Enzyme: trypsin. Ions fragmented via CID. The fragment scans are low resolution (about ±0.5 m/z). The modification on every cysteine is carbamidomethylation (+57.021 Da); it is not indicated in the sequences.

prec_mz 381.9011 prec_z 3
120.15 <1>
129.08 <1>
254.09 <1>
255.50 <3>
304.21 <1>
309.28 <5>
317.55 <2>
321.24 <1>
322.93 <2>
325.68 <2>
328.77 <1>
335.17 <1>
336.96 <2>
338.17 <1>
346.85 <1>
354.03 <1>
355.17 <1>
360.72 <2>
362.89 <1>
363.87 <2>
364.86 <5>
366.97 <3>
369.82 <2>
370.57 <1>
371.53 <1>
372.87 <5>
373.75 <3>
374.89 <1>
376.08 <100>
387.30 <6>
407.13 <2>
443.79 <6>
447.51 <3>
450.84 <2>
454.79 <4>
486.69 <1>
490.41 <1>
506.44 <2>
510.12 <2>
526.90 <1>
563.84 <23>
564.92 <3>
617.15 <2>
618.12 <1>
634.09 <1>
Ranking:
1) QELRPLLFK	90%
Elemental formula: C54H90N14O13
Calculated mass: 1142.6812 Da
Explained intensity: 55%
Bonds covered: 4 of 8
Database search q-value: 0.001
Measured neutral mass: 1142.681 Da
Annotation: y5^2+ = 309.28, parent-H2O^3+ = 376.08, y6^2+ = 387.30, y3 = 407.13, y7^2+ = 443.79